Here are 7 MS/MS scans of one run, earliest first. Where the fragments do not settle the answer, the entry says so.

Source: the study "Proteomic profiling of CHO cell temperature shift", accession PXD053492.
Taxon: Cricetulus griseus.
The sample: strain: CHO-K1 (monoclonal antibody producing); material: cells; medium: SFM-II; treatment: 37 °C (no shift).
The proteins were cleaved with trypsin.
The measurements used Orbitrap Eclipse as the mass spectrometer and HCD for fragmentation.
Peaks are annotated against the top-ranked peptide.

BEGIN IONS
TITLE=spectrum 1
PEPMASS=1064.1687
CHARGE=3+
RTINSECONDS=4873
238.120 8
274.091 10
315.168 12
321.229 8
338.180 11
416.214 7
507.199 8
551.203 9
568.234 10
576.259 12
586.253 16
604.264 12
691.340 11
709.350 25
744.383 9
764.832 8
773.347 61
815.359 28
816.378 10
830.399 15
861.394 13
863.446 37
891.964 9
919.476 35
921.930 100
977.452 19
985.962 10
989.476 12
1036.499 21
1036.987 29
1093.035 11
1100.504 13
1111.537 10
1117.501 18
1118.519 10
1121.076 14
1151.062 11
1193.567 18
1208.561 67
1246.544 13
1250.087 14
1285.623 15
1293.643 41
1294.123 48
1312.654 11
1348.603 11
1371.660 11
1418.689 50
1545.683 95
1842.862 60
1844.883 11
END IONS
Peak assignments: 338.180 y2; 238.120 y3^2; 861.394 y6; 1117.501 y8; 1246.544 y9; 1545.683 y12; 773.347 y12^2; 1842.862 y15; 921.930 y15^2; 985.962 y16^2; 1036.499 y17^2; 1093.035 y18^2; 1193.567 y20^2; 1250.087 y21^2; 1293.643 y22^2; 1371.660 y24^2; 604.264 b7; 1118.519 b12; 764.832 y12-17^2; 977.452 y16-17^2; 586.253 b7-18; 1100.504 b12-18; 576.259 a7; 315.168 int. LSN; 416.214 int. SNLT
Suggested sequence: GTSSDGVSLSNLTQPSLPTTEQQQEEHYR via the M+1 peak, probability 99%
Intensity explained: 54% | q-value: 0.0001

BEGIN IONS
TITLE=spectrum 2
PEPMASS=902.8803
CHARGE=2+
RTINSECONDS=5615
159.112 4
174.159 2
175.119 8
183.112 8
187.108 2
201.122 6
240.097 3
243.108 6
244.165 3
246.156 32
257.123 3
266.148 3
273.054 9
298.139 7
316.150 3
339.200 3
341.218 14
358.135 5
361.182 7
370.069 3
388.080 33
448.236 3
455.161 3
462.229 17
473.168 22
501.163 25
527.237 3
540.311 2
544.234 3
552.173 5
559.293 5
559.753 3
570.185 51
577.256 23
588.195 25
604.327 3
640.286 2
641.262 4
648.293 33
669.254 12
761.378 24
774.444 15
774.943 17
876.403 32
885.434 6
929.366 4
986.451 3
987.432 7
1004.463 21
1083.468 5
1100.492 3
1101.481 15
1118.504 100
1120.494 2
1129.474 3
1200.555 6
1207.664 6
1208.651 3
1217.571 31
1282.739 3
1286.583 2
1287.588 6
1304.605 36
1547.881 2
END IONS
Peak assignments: 175.119 y1; 246.156 y2; 361.182 y3; 462.229 y4; 577.256 y5; 648.293 y6; 761.378 y7; 876.403 y8; 1004.463 y9; 1118.504 y10; 559.753 y10^2; 1217.571 y11; 1304.605 y12; 273.054 b2; 388.080 b3; 501.163 b4; 588.195 b5; 929.366 b8; 986.451 y9-18; 987.432 y9-17; 1100.492 y10-18; 1101.481 y10-17; 1200.555 y11-17; 1286.583 y12-18; 1287.588 y12-17; 370.069 b3-18; 570.185 b5-18; 669.254 b6-18; 473.168 a4; 159.112 int. SV-28; 183.112 int. LS-18; 187.108 int. SV; 201.122 int. LS; 243.108 int. NQ; 298.139 int. DLS-18; 316.150 int. DLS; 358.135 int. NQD
Suggested sequence: C[Pyro-carbamidomethyl]EDLSVNQDLADTDAR, probability 75%; or none of these, probability 25%

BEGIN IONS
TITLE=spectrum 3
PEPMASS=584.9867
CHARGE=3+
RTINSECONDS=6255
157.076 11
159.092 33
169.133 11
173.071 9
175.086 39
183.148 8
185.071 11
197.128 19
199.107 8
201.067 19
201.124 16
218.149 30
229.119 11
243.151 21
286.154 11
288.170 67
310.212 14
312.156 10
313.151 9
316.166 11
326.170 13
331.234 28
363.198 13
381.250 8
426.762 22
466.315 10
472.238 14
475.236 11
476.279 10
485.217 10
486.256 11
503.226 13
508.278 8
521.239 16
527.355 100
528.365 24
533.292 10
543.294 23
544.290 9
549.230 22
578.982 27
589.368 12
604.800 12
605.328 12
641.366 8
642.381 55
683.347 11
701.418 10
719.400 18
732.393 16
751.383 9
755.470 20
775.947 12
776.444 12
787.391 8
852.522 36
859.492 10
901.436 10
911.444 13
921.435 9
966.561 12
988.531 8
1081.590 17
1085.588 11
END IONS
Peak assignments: 218.149 y2; 331.234 y3; 527.355 y5; 642.381 y6; 755.470 y7; 852.522 y8; 426.762 y8^2; 966.561 y9; 1081.590 y10; 719.400 y13^2; 775.947 y14^2; 316.166 b2; 787.391 b6; 901.436 b7; 201.124 y2-17; 604.800 b10-18^2; 175.086 a1; 288.170 a2; 578.982 prec-18^3; 169.133 int. PV-28; 197.128 int. PV; 229.119 int. LD; 310.212 int. PVL; 312.156 int. DPV; 326.170 int. PLD; 381.250 int. PVLA; 472.238 int. DLKD; 159.092 immonium W; 776.444 y14^2+i
Suggested sequence: W[Oxidation]LDLKDNPLDPVLAK, probability 90%
Intensity explained: 62% | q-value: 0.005

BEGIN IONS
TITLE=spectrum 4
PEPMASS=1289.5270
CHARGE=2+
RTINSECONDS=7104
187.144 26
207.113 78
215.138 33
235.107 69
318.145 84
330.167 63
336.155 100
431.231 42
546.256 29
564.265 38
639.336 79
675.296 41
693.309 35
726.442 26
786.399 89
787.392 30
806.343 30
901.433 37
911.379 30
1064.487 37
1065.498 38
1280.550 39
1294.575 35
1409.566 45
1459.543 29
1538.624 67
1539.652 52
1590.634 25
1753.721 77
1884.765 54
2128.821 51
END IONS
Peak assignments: 639.336 y5; 786.399 y6; 901.433 y7; 1064.487 y8; 1409.566 y11; 1538.624 y12; 1753.721 y14; 1884.765 y15; 2128.821 y17; 235.107 b2; 336.155 b3; 564.265 b5; 693.309 b6; 911.379 b8; 318.145 b3-18; 431.231 b4-18; 546.256 b5-18; 675.296 b6-18; 806.343 b7-18; 207.113 a2; 187.144 int. TL-28; 215.138 int. TL; 330.167 int. TLD; 1065.498 y8+i
Suggested sequence: SFTLDEMSQEDDDYDFKTDYL via the M+1 peak, probability 99%
Intensity explained: 84% | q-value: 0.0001 | Organism: Cricetulus griseus

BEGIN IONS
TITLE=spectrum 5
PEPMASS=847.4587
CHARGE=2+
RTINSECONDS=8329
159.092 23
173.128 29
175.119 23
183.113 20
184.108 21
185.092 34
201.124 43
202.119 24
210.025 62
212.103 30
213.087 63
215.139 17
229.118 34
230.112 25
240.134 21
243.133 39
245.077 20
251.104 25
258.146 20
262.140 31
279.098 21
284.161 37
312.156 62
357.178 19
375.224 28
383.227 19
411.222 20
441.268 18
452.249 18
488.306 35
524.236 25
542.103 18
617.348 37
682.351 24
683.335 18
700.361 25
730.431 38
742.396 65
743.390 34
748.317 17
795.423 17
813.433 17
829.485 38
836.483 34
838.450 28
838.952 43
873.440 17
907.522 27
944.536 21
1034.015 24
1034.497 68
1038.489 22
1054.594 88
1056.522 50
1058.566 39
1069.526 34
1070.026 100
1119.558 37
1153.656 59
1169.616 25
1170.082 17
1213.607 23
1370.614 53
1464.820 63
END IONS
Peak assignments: 452.249 y4; 836.483 y8; 907.522 y9; 1054.594 y10; 1153.656 y11; 1464.820 y14; 230.112 b2; 1058.566 b10; 212.103 b2-18; 213.087 b2-17; 524.236 b5-17; 202.119 a2; 838.450 prec-18^2; 838.952 prec-17^2; 312.156 int. PDV; 411.222 int. PDVV
Suggested sequence: QTPDVVFASILAAFSK, probability 90%
Intensity explained: 30% | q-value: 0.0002

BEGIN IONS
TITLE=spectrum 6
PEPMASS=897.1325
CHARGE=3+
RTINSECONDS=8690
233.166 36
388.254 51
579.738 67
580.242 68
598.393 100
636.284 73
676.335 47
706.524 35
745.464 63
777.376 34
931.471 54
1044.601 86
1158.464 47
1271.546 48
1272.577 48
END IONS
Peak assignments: 388.254 y3; 598.393 y5; 745.464 y6; 1044.601 y9; 1158.464 b11; 1271.546 b12
Suggested sequence: TPNC[Carbamidomethyl]SDLSPDALLFLGELFPILQK via the M+1 peak, probability 90%
Intensity explained: 46% | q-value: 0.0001 | Organism: Cricetulus griseus

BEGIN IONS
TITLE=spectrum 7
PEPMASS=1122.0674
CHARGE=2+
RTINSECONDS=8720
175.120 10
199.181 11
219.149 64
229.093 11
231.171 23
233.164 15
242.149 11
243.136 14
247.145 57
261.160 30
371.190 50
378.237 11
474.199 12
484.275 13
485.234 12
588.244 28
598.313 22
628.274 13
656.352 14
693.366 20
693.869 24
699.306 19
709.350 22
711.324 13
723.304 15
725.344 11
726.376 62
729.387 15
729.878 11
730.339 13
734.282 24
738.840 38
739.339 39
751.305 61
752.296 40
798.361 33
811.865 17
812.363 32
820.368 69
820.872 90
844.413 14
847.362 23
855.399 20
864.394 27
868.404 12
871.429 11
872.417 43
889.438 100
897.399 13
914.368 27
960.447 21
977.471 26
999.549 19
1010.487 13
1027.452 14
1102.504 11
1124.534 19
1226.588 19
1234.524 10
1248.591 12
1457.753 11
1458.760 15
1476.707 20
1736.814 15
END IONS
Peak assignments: 231.171 y2; 378.237 y3; 243.136 b2; 371.190 b3; 484.275 b4; 598.313 b5; 726.376 b6; 889.438 b7; 1248.591 b10; 709.350 b6-17; 871.429 b7-18; 872.417 b7-17; 474.199 int. PDFN; 485.234 int. EQLN; 588.244 int. PDFNN; 751.305 int. PDFNNY
Suggested sequence: LEQLNQYPDFNNYLIFVL, probability 99%
Intensity explained: 31% | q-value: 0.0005